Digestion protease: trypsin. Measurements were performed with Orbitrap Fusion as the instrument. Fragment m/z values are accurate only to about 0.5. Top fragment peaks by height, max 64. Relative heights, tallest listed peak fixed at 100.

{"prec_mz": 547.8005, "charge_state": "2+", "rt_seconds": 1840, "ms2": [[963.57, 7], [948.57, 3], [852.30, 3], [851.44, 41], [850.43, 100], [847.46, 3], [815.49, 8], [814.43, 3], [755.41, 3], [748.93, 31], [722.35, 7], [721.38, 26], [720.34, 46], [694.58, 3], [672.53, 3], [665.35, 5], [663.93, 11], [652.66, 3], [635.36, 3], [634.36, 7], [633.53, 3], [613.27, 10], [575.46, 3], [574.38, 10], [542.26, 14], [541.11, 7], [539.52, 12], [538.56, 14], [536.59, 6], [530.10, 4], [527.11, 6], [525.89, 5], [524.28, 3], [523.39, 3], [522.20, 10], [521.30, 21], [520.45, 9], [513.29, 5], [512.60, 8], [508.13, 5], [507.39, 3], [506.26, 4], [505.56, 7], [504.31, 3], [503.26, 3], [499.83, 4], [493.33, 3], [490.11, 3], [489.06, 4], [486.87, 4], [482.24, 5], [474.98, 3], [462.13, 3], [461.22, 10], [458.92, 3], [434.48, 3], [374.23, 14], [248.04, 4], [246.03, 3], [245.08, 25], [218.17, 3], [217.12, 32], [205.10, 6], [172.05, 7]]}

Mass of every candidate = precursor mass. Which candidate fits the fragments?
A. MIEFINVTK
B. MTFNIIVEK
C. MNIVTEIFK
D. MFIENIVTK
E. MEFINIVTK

It's A: MIEFINVTK. Count of matched b and y ions: 13 for A, 5 for B, 5 for C, 8 for D and 8 for E.

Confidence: 99%
Fragment annotation:
y7: 850.43
a6: 720.34
y7+i: 851.44
a2: 217.12
b2: 245.08
b4: 521.30
b3: 374.23
y4: 461.22
y5: 574.38
b5: 634.36
y8: 963.57
y5+i: 575.46
b5+i: 635.36
b8: 948.57
b4-H2O: 503.26
b7: 847.46
y4+i: 462.13